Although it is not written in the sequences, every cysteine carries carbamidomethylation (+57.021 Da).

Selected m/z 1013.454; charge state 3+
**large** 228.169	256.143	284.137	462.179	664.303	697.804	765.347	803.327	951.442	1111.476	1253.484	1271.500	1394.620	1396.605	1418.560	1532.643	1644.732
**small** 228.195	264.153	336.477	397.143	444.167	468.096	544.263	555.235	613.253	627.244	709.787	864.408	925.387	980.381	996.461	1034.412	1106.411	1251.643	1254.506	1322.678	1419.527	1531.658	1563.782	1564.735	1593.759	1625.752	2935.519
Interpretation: TYHTCTTDGSFFLIPWCSVTPNYDR, strong
Modifications: only the fixed ones
Chemical formula: C136H192N34O42S2
Calculated monoisotopic mass: 3037.3375 Da
Explained intensity: 52%
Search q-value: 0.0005
Observed mass: 3037.340 Da
Order taken from the database: T1-D8, G9-F11, P15-W16, P21-R25
Marked peaks:
y5+ 664.303
y6+ 765.347
y7+ 864.408
y8+ 951.442
y9+ 1111.476
y11+ 1394.620
y11++ 697.804
b8+ 980.381
b11+ 1271.500
b12+ 1418.560
b12++ 709.787
b13+ 1531.658
b14+ 1644.732
b10-H2O+ 1106.411
b11-H2O+ 1253.484
b11-H2O++ 627.244
int. PW-CO 256.143
int. PW 284.137
int. PWC 444.167

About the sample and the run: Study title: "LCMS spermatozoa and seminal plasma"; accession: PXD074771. organism=Equus caballus. Recorded for this sample: material: spermatozoa (semen pellet). Protein digestion was performed with trypsin. Recorded with HCD fragmentation (instrument: Q Exactive HF).